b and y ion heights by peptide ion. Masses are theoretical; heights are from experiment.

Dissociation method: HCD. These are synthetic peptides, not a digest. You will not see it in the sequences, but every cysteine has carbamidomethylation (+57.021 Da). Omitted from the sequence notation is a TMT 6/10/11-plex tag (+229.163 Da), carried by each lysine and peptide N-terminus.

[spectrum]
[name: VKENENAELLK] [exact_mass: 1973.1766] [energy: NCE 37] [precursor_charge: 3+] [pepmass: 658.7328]
No.	m/z	интенсивность	отнесение
1	329.239	13	b(1)
2	343.752	6	b(2) 2+
3	376.276	60	y(1)
4	408.273	21	b(3) 2+
5	465.295	18	b(4) 2+
6	489.360	53	y(2)
7	529.816	32	b(5) 2+
8	586.837	76	b(6) 2+
9	602.444	44	y(3)
10	622.356	40	b(7) 2+
11	686.497	3	b(2)
12	686.877	100	b(8) 2+
13	731.486	27	y(4)
14	743.419	37	b(9) 2+
15	799.961	10	b(10) 2+
16	802.524	21	y(5)
17	815.539	4	b(3)
18	823.480	17	y(10) 2+
19	916.567	14	y(6)
20	929.582	4	b(4)
21	1045.609	5	y(7)
22	1058.625	5	b(5)
23	1159.652	9	y(8)
24	1172.668	7	b(6)
25	1243.705	4	b(7)
26	1288.695	4	y(9)
27	1372.747	9	b(8)
28	1485.831	4	b(9)

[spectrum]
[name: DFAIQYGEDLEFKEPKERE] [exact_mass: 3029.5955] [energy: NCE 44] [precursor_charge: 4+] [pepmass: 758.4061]
No.	m/z	интенсивность	отнесение
1	148.060	2	y(1)
2	304.162	9	y(2)
3	345.197	56	b(1)
4	433.204	2	y(3)
5	444.261	7	y(5) 2+
6	492.266	65	b(2)
7	507.633	1	y(8) 3+
8	563.303	100	b(3)
9	588.342	2	y(10) 3+
10	676.387	22	b(4)
11	687.411	1	y(7) 2+
12	760.945	2	y(8) 2+
13	804.445	9	b(5)
14	882.009	2	y(10) 2+
15	887.515	8	y(5)
16	939.522	1	y(11) 2+
17	1016.557	1	y(6)
18	1032.554	1	y(13) 2+

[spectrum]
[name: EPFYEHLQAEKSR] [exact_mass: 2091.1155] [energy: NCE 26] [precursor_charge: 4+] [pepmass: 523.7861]
No.	m/z	интенсивность	отнесение
1	175.119	7	y(1)
2	262.151	1	y(2)
3	310.208	9	y(3) 2+
4	359.213	15	b(1)
5	374.729	1	y(4) 2+
6	399.902	49	y(8) 3+
7	410.248	12	y(5) 2+
8	442.916	14	y(9) 3+
9	456.266	10	b(2)
10	474.277	78	y(6) 2+
11	497.270	18	y(10) 3+
12	516.753	56	b(6) 2+
13	530.819	100	y(7) 2+
14	573.295	18	b(7) 2+
15	578.644	15	y(12) 3+
16	599.349	52	y(8) 2+
17	603.334	33	b(3)
18	610.998	3	b(11) 3+
19	637.324	3	b(8) 2+
20	640.009	5	b(12) 3+
21	663.870	21	y(9) 2+
22	672.843	2	b(9) 2+
23	745.402	11	y(10) 2+
24	766.397	12	b(4)
25	818.936	1	y(11) 2+
26	867.462	2	y(12) 2+
27	895.440	19	b(5)

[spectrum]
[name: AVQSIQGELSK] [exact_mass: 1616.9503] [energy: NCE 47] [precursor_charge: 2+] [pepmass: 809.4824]
No.	m/z	интенсивность	отнесение
1	301.207	100	b(1)
2	376.276	17	y(1)
3	400.276	46	b(2)
4	463.308	19	y(2)
5	528.334	43	b(3)
6	576.392	8	y(3)
7	615.366	29	b(4)
8	705.434	1	y(4)
9	728.450	5	b(5)
10	762.456	6	y(5)
11	856.509	4	b(6)
12	890.514	2	y(6)
13	913.530	2	b(7)
14	1042.573	2	b(8)